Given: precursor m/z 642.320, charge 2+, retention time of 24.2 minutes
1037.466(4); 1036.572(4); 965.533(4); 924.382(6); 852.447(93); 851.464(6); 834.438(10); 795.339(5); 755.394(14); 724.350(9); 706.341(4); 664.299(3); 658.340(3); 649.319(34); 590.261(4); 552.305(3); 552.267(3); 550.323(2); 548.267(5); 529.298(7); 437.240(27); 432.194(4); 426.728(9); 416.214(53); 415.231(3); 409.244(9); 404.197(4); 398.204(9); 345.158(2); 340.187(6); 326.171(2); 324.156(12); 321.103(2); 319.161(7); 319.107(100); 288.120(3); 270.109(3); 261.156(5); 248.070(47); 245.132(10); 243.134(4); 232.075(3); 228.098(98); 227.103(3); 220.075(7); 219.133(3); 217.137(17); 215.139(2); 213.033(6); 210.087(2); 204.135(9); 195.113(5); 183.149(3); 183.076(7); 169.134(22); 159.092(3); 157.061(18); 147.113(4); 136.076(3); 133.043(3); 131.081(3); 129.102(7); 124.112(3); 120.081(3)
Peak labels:
ion	m/z
y1 +K	147.113
y2 +G	204.135
y3 +N[+0.9840]	319.161
y4 +P	416.214
y5 +L	529.298
y6 +E	658.340
y7 +P	755.394
y8 +P	852.447
y8²⁺	426.728
y9 +L	965.533
y10 +A	1036.572
b2 +SC[+57.0215]	248.070
b3 +A	319.107
b4 +L	432.194
y1-H2O	129.102
y4-H2O	398.204
y8-H2O	834.438
a2	220.075
a4	404.197
int(PP)	195.113
int(EL-CO)	215.139
int(PE)	227.103
int(C[+57.0215]A)	232.075
int(EL)	243.134
int(PN[+0.9840]G)	270.109
int(PPE)	324.156
int(LPN[+0.9840])	326.171
int(PEL)	340.187
int(C[+57.0215]AL)	345.158
int(LPPE)	437.240
int(PELPN[+0.9840])	552.267
int(PPELPN[+0.9840])	649.319
immonium C(cam)	133.043
Best candidate: SC[+57.0215]ALPPELPN[+0.9840]GK, probability 0.99
Elemental formula: C55H90N14O19S
Share of listed intensity explained: 65%
Bond coverage: 10 of 11
Measured neutral mass: 1282.625 Da

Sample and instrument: Proteins were proteolysed with trypsin. These spectra were measured on Q Exactive.